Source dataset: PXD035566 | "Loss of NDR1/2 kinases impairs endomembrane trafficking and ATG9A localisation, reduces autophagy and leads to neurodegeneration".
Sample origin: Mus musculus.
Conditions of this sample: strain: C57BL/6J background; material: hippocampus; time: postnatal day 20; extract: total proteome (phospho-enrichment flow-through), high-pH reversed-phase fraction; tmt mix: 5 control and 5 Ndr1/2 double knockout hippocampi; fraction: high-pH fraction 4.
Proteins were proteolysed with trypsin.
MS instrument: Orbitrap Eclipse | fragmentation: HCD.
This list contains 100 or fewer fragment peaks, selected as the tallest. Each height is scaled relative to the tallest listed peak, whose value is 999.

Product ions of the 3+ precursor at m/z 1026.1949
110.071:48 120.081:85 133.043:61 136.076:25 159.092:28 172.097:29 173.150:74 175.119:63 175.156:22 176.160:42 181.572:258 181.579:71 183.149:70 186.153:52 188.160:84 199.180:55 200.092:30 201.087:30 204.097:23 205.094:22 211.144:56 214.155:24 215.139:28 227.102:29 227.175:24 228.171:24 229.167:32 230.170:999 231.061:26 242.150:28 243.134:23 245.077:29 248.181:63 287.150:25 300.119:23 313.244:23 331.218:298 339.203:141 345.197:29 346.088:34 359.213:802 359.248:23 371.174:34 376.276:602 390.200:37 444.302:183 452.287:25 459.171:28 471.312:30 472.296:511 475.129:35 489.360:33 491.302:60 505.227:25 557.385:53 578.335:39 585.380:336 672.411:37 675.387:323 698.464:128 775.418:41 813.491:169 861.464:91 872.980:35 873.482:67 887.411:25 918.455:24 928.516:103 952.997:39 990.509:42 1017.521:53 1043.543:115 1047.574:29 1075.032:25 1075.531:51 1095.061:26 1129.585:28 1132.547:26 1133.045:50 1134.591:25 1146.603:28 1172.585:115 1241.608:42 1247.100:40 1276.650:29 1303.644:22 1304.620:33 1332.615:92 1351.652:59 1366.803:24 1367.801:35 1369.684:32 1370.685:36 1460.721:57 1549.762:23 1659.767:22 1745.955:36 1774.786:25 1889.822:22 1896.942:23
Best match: [+229.1629]-EIILDDDEC[+57.0215]PLQIFREWPSDK[+229.1629], firm, 99%
Modified residues: a TMT 6/10/11-plex tag on the N-terminus, carbamidomethylation on C9 and a TMT 6/10/11-plex tag on K21
Molecular formula: C132[13C]8H216N30[15N]2O43S
Protein match: Afadin (Afdn, Q9QZQ1)
Protein positions: 316-336
Observed mass: 3075.563 Da
Stretches of unproven order: P10-F14
Ions assigned: whole tag at 230.170; b1 at 359.213; y1 at 376.276; b2 at 472.296; b3 at 585.380; y4 at 675.387; a1 at 331.218; a2 at 444.302; b5 at 813.491; int PLQ at 339.203; b4 at 698.464; b7 at 1043.543; b8 at 1172.585; b6 at 928.516; b9 at 1332.615; y5 at 861.464; immonium F at 120.081; int PL-CO at 183.149; y12++ isotope at 873.482; immonium C(cam) at 133.043; y2 at 491.302; int PL at 211.144; int II-CO at 199.180; a3 at 557.385; y14++ at 1017.521; y15++ isotope at 1075.531; y16++ isotope at 1133.045; y6 at 990.509; b18-NH3++ at 1241.608; y3 at 578.335; y13++ at 952.997; int DDDE at 475.129; y12++ at 872.980; int C[+57.0215]PL at 371.174; int DDD at 346.088; a9 at 1304.620; y8-NH3 at 1276.650; int DE at 245.077; int LQ at 242.150; immonium W at 159.092; y7-NH3 at 1129.585; y7 at 1146.603; int LDDD at 459.171; y16++ at 1132.547; int DD at 231.061; y15++ at 1075.032; int PLQI at 452.287; int LQ-CO at 214.155; int II at 227.175; int PSD at 300.119; y1-NH3 at 359.248